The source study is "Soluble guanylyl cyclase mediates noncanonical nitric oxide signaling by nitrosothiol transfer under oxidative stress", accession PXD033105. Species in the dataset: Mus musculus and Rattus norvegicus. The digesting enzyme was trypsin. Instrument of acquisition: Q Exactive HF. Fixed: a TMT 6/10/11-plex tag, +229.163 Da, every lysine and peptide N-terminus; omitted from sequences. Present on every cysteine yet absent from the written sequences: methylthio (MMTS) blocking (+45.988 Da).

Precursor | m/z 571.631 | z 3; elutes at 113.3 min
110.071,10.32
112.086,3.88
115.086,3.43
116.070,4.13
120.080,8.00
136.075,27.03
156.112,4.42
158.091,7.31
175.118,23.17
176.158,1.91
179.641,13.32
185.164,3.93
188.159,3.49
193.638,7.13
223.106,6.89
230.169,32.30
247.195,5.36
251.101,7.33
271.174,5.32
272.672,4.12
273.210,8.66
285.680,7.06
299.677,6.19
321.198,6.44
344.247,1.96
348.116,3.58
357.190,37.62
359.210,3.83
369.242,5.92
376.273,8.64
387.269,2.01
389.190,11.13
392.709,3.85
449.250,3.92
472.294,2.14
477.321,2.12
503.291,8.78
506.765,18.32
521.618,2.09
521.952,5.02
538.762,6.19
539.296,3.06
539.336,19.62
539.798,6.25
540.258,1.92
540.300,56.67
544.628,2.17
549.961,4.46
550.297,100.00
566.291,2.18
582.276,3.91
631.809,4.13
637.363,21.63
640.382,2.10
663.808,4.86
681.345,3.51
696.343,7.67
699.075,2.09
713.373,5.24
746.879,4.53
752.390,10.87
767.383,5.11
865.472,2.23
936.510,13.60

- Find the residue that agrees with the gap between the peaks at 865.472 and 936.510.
  The match is alanine (A): gap 71.038, residue mass 71.037.

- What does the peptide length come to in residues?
  A total of 12 residues.

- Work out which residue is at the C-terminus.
  R, that is, arginine.

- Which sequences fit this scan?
  RM[+15.9949]EDALDSYVIR [0.99]

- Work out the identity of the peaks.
  prec-CH4SO+++ 550.297; intact tag 230.169; immonium Y 136.075; y_1 175.118; y_5 637.363; y_8 936.510; b_4++ 389.190; y_6 752.390; y_1-NH3 158.091; b_1++ 193.638; b_7++ 538.762; y_2-NH3 271.174; b_4-CH4SO 713.373; b_9++ 663.808; b_8++ 582.276; immonium R-NH3 112.086; y_7 865.472; y_3 387.269

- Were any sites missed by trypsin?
  1, C-terminal to R1.

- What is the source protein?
  Propionyl-CoA carboxylase alpha chain, mitochondrial (Pcca, P14882, Rattus norvegicus), residues 474 to 485.

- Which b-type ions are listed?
  b1, b4, b7, b8 and b9.